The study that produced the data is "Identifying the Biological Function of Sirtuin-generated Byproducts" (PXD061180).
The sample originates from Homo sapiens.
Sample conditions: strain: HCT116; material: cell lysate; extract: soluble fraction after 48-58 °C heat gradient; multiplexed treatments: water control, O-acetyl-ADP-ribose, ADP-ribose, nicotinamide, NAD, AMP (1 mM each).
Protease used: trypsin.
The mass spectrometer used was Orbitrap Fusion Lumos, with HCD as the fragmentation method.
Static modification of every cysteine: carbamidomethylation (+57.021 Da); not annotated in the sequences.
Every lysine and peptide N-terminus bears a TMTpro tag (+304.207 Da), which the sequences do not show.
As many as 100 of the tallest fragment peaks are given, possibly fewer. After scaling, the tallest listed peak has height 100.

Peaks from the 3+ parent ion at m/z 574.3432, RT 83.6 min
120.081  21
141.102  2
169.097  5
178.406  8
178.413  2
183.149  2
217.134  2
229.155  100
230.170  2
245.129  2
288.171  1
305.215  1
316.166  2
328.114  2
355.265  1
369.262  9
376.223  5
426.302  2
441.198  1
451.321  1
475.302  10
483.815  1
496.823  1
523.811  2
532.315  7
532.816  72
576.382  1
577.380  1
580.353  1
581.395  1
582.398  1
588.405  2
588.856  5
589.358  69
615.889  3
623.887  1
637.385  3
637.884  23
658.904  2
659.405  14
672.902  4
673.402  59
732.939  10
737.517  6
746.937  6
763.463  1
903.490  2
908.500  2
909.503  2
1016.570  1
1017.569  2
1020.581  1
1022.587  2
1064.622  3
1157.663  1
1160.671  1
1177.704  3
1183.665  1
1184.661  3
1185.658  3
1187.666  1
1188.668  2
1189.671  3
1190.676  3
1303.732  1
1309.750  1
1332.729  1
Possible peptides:
1. KPDDLPAFPL 0.99
PTMs: only the fixed ones; Chemical formula: C69[13C]14H131N13[15N]4O21; Monoisotopic mass: 1720.0057 Da; Mass error: +1.2 ppm; Matched intensity: 78%; Bond coverage: 7 of 9; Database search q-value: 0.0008; From protein: Choline transporter-like protein 2 (SLC44A2, Q8IWA5); Protein positions: 481-490; Measured neutral mass: 1720.008 Da
What each peak is: {"229.155": "y2", "376.223": "y3", "737.517": "b1", "369.262": "b1 2+", "475.302": "b3 2+", "1064.622": "b4", "532.816": "b4 2+", "1177.704": "b5", "589.358": "b5 2+", "637.884": "b6 2+", "673.402": "b7 2+", "746.937": "b8 2+", "523.811": "b4-H2O 2+", "1160.671": "b5-NH3", "580.353": "b5-H2O 2+", "141.102": "internal PA-CO", "169.097": "internal PA", "217.134": "internal FP-CO", "245.129": "internal FP", "316.166": "internal PAF", "328.114": "internal PDD", "441.198": "internal PDDL", "120.081": "imm F", "305.215": "cleaved tag"}